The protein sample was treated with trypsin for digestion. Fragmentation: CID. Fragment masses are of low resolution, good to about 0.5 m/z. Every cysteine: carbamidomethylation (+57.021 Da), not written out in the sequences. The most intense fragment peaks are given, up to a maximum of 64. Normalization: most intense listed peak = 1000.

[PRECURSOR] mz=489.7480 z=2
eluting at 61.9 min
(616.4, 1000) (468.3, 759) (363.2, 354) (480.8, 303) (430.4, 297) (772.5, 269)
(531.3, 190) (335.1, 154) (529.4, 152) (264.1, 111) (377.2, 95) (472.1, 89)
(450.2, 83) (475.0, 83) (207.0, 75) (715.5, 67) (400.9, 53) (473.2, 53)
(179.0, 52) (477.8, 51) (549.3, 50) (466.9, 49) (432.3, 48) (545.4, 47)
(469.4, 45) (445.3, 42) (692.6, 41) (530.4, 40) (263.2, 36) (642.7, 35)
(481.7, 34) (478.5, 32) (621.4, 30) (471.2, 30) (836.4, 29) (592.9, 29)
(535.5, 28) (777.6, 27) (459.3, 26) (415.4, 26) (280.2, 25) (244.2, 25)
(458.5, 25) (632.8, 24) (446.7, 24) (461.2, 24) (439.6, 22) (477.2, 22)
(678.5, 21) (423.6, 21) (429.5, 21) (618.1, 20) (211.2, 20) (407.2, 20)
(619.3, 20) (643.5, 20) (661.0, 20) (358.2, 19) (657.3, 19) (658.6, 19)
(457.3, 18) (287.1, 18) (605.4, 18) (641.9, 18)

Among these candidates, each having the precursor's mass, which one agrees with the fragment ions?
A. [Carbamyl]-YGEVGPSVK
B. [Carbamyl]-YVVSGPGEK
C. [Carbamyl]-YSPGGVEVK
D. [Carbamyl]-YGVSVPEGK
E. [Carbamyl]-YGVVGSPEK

The answer is D. Count the b and y ions that match: 8 for A, 5 for B, 3 for C, 11 for D and 7 for E.

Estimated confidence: 90%
Peak identities:
ion	m/z
a1	179.0
b2	264.1
a3	335.1
b3	363.2
y4	430.4
b4-H2O	432.3
b4	450.2
precursor-H2O 2+	480.8
y5	529.4
y5 M+1	530.4
b5-H2O	531.3
b5	549.3
y6	616.4
y7	715.5
y8	772.5